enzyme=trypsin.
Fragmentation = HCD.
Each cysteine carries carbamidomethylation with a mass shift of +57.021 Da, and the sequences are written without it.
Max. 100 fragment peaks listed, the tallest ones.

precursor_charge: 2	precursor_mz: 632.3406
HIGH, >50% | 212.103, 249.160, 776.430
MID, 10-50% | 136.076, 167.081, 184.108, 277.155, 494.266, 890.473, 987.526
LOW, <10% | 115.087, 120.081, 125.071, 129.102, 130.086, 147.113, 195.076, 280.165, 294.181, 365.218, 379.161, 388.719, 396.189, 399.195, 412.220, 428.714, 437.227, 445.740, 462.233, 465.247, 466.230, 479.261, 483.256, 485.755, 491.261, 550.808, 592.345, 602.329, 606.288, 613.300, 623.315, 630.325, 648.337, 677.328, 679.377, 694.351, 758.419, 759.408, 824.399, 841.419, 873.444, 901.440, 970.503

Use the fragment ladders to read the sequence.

The precursor ion at m/z 632.3406 carries charge 2+, so its neutral mass is 1262.667 Da.

y ions, from the C-terminus, starting at water plus a proton (19.018):
y1 147.113: +128.095 = K
y2 294.181: +147.068 = F
y3 365.218: +71.037 = A
y4 479.261: +114.043 = N
y5 592.345: +113.084 = L/I
y6 679.377: +87.032 = S
y7 776.430: +97.053 = P
y8 890.473: +114.043 = N
y9 987.526: +97.053 = P
Difference between MH+ and the last y ion: 276.15 = a gap (could be L/I + Y, in either order)

Series: b; read from: N-terminus; start: a proton (1.007):
b2 277.155: +276.148 = a gap (could be L/I + Y, in either order)
b 970.503: +693.348 = a gap that this step does not resolve
From the final b ion to the full peptide (MH+, water subtracted): 275.16 = a gap (could be F + K, in either order)

Reading, N- to C-terminus: {276.148}PNPSLNAFK (unresolved stretches are given as masses). L is written for L/I.

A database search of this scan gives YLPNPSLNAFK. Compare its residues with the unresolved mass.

The gap of 276.148 is YL, calculated 276.147.
The peptide's calculated mass is 1262.666 Da.

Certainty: 0.99
Peak annotations:
120.081  imm. F
129.102  y1-H2O
130.086  y1-NH3
136.076  imm. Y
147.113  y1
184.108  internal-PN-CO
212.103  internal-PN
249.160  a2
277.155  b2
294.181  y2
365.218  y3
388.719  y7 2+
396.189  internal-PNPS
412.220  internal-NPSL
437.227  y8-NH3 2+
445.740  y8 2+
462.233  y4-NH3
479.261  y4
483.256  internal-PSLNA
485.755  y9-NH3 2+
494.266  y9 2+
550.808  y10 2+
592.345  y5
623.315  internal-PNPSLN
630.325  internal-PSLNAF
679.377  y6
758.419  y7-H2O
759.408  y7-NH3
776.430  y7
873.444  y8-NH3
890.473  y8
970.503  b9
987.526  y9